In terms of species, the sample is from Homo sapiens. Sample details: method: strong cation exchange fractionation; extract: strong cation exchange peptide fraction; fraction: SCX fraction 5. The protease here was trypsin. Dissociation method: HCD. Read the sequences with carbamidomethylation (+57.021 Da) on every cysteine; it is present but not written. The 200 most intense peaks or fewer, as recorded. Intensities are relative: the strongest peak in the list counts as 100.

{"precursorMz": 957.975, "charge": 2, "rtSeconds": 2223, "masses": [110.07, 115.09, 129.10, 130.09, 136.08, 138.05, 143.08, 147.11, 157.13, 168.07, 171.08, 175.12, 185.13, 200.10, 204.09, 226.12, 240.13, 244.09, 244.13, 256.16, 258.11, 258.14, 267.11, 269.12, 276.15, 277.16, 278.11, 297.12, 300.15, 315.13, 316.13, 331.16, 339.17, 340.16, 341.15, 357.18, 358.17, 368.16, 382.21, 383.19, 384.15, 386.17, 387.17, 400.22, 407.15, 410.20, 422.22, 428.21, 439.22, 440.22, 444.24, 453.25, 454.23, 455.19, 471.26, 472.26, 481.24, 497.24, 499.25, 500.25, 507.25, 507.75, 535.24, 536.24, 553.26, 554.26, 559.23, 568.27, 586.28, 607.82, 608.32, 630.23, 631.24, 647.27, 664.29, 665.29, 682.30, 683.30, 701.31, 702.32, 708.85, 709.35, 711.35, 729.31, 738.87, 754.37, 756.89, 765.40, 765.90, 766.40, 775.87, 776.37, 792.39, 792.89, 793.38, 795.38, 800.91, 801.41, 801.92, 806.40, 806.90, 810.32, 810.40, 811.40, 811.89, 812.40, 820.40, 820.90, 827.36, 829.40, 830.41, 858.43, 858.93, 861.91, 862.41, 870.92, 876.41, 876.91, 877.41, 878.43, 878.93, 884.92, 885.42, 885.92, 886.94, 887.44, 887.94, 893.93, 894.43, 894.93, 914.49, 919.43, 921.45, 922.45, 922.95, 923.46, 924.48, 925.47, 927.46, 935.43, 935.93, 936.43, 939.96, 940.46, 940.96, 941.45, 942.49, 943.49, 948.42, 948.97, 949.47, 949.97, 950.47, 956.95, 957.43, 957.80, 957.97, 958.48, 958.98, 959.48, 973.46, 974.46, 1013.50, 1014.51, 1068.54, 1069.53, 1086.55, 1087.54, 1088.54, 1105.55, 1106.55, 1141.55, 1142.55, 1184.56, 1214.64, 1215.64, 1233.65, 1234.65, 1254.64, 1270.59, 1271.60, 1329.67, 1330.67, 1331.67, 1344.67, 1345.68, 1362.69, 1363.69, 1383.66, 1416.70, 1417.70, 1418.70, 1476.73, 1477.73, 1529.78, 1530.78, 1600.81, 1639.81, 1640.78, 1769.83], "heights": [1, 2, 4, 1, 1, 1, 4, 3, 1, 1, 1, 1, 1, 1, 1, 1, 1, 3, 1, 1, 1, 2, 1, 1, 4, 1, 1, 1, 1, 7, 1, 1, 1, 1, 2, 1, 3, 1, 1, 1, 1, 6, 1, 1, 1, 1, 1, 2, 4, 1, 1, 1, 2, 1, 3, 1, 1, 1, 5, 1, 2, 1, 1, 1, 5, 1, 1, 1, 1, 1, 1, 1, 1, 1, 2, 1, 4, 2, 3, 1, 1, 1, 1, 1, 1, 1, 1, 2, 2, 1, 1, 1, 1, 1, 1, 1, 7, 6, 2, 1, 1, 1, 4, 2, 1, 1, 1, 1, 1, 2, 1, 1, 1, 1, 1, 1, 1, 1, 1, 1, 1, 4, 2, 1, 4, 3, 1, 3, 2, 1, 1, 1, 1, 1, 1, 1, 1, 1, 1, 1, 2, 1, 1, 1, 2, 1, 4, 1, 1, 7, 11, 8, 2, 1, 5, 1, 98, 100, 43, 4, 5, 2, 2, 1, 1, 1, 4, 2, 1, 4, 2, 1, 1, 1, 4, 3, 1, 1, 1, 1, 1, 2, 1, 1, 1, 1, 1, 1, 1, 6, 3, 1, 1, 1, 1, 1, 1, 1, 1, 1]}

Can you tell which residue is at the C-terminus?
K = lysine.

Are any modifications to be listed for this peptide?
No reportable modification.

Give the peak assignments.
| m/z | ion |
|---|---|
| 958.48 | parent++ M+1 |
| 957.97 | parent++ |
| 958.98 | parent++ M+2 |
| 949.47 | parent-NH3++ |
| 949.97 | parent-NH3++ M+1 |
| 948.97 | parent-H2O++ |
| 315.13 | b4 |
| 800.91 | y13++ |
| 801.41 | y13++ M+1 |
| 386.17 | b5 |
| 1416.70 | y11 |
| 973.46 | y7 |
| 499.25 | b6 |
| 553.26 | y4 |
| 682.30 | y5 |
| 439.22 | y3 |
| 129.10 | y1-H2O |
| 276.15 | y2 |
| 942.49 | b10 |
| 1086.55 | y8 |
| 143.08 | b2 |
| 886.94 | y15++ |
| 959.48 | parent++ M+3 |
| 1105.55 | b11 |
| 810.40 | y6 |
| 884.92 | b16++ |
| 1214.64 | y9 |
| 1417.70 | y11 M+1 |
| 471.26 | a6 |
| 887.44 | y15++ M+1 |
| 701.31 | b8 |
| 1215.64 | y9 M+1 |
| 147.11 | y1 |
| 244.09 | internal EN |
| 358.17 | a5 |
| 1329.67 | y10 |
| 801.92 | y13++ M+2 |
| 974.46 | y7 M+1 |
| 258.14 | y2-H2O |
| 885.42 | b16++ M+1 |
| 811.40 | y6 M+1 |
| 950.47 | parent-NH3++ M+2 |
| 765.40 | y12++ |
| 683.30 | y5 M+1 |
| 829.40 | b9 |
| 1087.54 | y8 M+1 |
| 664.29 | y5-H2O |
| 1106.55 | b11 M+1 |
| 115.09 | a2 |
| 765.90 | y12++ M+1 |
| 887.94 | y15++ M+2 |
| 885.92 | b16++ M+2 |
| 1330.67 | y10 M+1 |
| 922.45 | y16++ |
| 554.26 | y4 M+1 |
| 297.12 | b4-H2O |
| 943.49 | b10 M+1 |
| 820.40 | b15++ |
| 708.85 | y11++ |
| 1529.78 | y12 |
| 1362.69 | b13 |
| 1233.65 | b12 |
| 586.28 | b7 |
| 500.25 | b6 M+1 |
| 368.16 | b5-H2O |
| 130.09 | y1-NH3 |
| 922.95 | y16++ M+1 |
| 1530.78 | y12 M+1 |
| 876.41 | b16-NH3++ |
| 200.10 | b3 |
| 858.43 | y14++ |
| 924.48 | b10-H2O |
| 1418.70 | y11 M+2 |
| 1476.73 | b14 |
| 568.27 | b7-H2O |
| 440.22 | y3 M+1 |
| 858.93 | y14++ M+1 |
| 876.91 | b16-NH3++ M+1 |
| 709.35 | y11++ M+1 |
| 812.40 | y6 M+2 |
| 702.32 | b8 M+1 |
| 1477.73 | b14 M+1 |
| 185.13 | internal AL |
| 357.18 | internal GDAL |
| 1088.54 | y8 M+2 |
| 535.24 | y4-H2O |
| 878.43 | y15-NH3++ |
| 1344.67 | b13-H2O |
| 407.15 | internal ENY |
| 1363.69 | b13 M+1 |
| 472.26 | a6 M+1 |
| 278.11 | internal NY |
| 1234.65 | b12 M+1 |
| 536.24 | y4-NH3 |
| 387.17 | b5 M+1 |
| 878.93 | y15-NH3++ M+1 |
| 444.24 | internal LSDK |
| 665.29 | y5-H2O M+1 |
| 136.08 | immonium Y |
| 820.90 | b15++ M+1 |
| 316.13 | b4 M+1 |
| 1345.68 | b13-H2O M+1 |
| 830.41 | b9 M+1 |
| 300.15 | internal DAL |
| 1068.54 | y8-H2O |
| 607.82 | y9++ |
| 766.40 | y12++ M+2 |
| 244.13 | internal DK |
| 1331.67 | y10 M+2 |
| 738.87 | b14++ |
| 331.16 | internal SDK |
| 481.24 | b6-H2O |
| 608.32 | b12-H2O++ |
| 1600.81 | y13 |
| 877.41 | b16-NH3++ M+2 |
| 157.13 | internal AL-CO |
| 1069.53 | y8-NH3 |
| 756.89 | y12-NH3++ |
| 914.49 | a10 |
| 923.46 | y16++ M+2 |
| 277.16 | y2 M+1 |

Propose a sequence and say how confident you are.
AAGDALSDKLYKENYEK
Probability: 0.99
Other contenders: none found

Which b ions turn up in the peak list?
b2, b3, b4, b5, b6, b7, b8, b9, b10, b11, b12, b13, b14, b15 and b16.

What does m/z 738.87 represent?
The ion observed at m/z 738.87 is b14++. It represents the first 14 residues (AAGDALSDKLYKEN), charge 2+.

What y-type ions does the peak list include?
y1, y2, y3, y4, y5, y6, y7, y8, y9, y10, y11, y12, y13, y14, y15 and y16.